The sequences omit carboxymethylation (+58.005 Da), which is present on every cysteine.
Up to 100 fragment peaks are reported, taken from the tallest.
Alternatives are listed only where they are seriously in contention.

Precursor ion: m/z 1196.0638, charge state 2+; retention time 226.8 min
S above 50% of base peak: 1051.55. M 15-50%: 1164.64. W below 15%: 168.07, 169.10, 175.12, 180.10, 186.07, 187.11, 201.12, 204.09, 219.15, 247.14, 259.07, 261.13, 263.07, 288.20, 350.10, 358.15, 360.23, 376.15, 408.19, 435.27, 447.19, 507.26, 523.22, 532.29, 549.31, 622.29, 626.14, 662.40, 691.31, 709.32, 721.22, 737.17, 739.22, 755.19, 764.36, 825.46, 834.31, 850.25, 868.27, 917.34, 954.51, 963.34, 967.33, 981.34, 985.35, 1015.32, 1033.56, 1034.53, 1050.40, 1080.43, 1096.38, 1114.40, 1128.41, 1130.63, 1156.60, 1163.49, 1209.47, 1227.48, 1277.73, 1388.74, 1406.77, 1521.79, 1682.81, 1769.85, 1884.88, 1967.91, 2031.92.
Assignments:
* 175.12 = y1
* 219.15 = a2
* 247.14 = b2
* 261.13 = IM[Oxidation] internal
* 263.07 = M[Oxidation]D internal
* 288.20 = y2
* 350.10 = M[Oxidation]DS internal
* 360.23 = b3
* 376.15 = IM[Oxidation]D internal
* 408.19 = FIM[Oxidation] internal
* 435.27 = y3
* 507.26 = b4
* 523.22 = FIM[Oxidation]D internal
* 532.29 = y4-NH3
* 549.31 = y4
* 622.29 = b5
* 662.40 = y5
* 691.31 = b6-H2O
* 709.32 = b6
* 764.36 = PEYLNF internal
* 825.46 = y6
* 954.51 = y7
* 1034.53 = y8-NH3
* 1051.55 = y8
* 1096.38 = b9-H2O
* 1114.40 = b9
* 1163.49 = b10-CH4SO
* 1164.64 = y9
* 1209.47 = b10-H2O
* 1227.48 = b10
* 1277.73 = y10
* 1406.77 = y11
* 1521.79 = y12
* 1682.81 = y13
* 1769.85 = y14
* 1884.88 = y15
* 1967.91 = y16-CH4SO
* 2031.92 = y16
Assignment: VFIM[Oxidation]DSCDELIPEYLNFIR, probability 0.99
Modifications: oxidation on M4
Elemental formula: C108H163N23O34S2
Matched intensity: 81%
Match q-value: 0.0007
Observed mass: 2390.113 Da

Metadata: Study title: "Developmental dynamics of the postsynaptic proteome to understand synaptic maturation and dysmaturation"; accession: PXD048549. Species in the dataset: Callithrix jacchus and Mus musculus. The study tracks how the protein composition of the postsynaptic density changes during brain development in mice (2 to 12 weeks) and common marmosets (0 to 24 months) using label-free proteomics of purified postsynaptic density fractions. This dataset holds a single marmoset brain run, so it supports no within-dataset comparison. Conditions of this sample: health: normal; time: adult; extract: postsynaptic density fraction. Enzymatic digestion was performed using trypsin. These are HCD spectra acquired on Q Exactive HF-X.